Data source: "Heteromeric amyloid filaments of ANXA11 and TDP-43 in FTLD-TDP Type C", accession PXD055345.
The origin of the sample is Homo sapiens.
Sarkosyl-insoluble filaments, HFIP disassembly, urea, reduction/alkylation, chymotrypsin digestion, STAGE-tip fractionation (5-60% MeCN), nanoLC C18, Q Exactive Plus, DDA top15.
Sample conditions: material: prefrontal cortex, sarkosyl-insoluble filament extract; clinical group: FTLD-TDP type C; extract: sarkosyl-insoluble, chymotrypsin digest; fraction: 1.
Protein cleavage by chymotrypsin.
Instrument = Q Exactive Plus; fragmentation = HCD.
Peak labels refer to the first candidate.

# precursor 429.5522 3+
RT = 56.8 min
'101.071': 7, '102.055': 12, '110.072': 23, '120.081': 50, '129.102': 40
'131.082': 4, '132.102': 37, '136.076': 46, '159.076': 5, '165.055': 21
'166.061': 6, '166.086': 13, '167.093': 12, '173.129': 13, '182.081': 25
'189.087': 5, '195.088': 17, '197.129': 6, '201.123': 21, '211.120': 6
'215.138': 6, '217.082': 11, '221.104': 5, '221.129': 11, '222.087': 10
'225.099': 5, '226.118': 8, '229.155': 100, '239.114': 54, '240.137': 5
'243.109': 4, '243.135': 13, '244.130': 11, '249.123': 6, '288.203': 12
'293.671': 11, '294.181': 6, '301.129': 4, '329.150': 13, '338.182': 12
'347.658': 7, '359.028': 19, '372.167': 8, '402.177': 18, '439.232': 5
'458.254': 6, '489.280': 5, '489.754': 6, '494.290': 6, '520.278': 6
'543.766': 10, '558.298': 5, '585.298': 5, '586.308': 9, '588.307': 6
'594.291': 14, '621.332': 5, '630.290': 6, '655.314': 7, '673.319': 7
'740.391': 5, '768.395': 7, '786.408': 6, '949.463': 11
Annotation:
182.081  y(1) +Y
329.150  y(2) +F
558.298  y(4) +KT
673.319  y(5) +D
786.408  y(6) +L
949.463  y(7) +Y
543.766  y(8)++ +H
594.291  y(9)++ +T
201.123  b(2) +VT
338.182  b(3) +H
655.314  y(5)-H2O
768.395  y(6)-H2O
173.129  a(2)
402.177  int(THY)
520.278  int(YLDK)
110.072  imm. H
120.081  imm. F
136.076  imm. Y
Rank 1: VTHYLDKTFY - firm
Elemental formula: C62H87N13O17 | Monoisotopic mass: 1285.6343 Da | Mass error: +0.4 ppm | Intensity explained: 34% | Backbone bonds with an ion: 8 of 9 | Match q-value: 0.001 | Protein: WASH complex subunit 4 (WASHC4, Q2M389) | Position in protein: 729-738 | Observed mass: 1285.635 Da | Residues whose order the peaks leave open: K7-T8